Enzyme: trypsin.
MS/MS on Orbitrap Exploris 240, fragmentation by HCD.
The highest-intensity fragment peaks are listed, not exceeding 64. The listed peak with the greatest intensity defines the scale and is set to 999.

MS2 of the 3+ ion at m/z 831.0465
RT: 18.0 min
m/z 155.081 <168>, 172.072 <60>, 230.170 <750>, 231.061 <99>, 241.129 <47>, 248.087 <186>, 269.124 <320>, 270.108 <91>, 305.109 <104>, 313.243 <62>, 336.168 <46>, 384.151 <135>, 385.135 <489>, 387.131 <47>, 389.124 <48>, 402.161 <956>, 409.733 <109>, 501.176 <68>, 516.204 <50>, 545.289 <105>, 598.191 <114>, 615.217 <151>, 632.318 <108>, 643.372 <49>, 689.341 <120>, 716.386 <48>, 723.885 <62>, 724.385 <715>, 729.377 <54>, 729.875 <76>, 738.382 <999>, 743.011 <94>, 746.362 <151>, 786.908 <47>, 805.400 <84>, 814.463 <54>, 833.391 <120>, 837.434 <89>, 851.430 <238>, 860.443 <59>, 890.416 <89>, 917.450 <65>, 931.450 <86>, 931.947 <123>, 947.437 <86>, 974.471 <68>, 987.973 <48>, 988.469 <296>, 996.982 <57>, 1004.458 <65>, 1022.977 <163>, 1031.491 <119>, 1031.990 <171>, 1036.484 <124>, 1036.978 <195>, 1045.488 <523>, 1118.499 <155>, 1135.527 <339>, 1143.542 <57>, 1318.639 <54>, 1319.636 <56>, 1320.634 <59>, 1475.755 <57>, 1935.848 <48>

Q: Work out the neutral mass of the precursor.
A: 2490.118 Da, from (m/z − 1.00728) × 3.

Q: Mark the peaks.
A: 248.087 is y2 +ND | 305.109 is y3 +G | 402.161 is y4 +P | 516.204 is y5 +N | 545.289 is b5 | 632.318 is b6 +S | 689.341 is b7 +G | 746.362 is b8 +G | 833.391 is b9 +S | 890.416 is b10 +G | 947.437 is b11 +G | 1004.458 is b12 +G | 1118.499 is b13 +N | 1475.755 is b14 +K(tmt) | 738.382 is b14²⁺ | 786.908 is b15²⁺ +P | 851.430 is b16²⁺ +E | 931.450 is b17²⁺ +C(cam) | 988.469 is b18²⁺ +N | 1045.488 is b19²⁺ +N | 231.061 is y2-NH3 | 384.151 is y4-H2O | 385.135 is y4-NH3 | 729.377 is b14-H2O²⁺ | 729.875 is b14-NH3²⁺ | 1036.484 is b19-H2O²⁺ | 1036.978 is b19-NH3²⁺ | 805.400 is a9 | 155.081 is PG internal | 172.072 is GN internal | 269.124 is NPG internal | 387.131 is PEC(cam) internal | 389.124 is C(cam)NN internal | 501.176 is PEC(cam)N internal | 615.217 is PEC(cam)NN internal | 230.170 is cleaved tag | 931.947 is b17²⁺ iso1

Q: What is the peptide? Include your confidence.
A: (tmt)-GGSGGSGGSGGGNK(tmt)PEC(cam)NNPGND 99%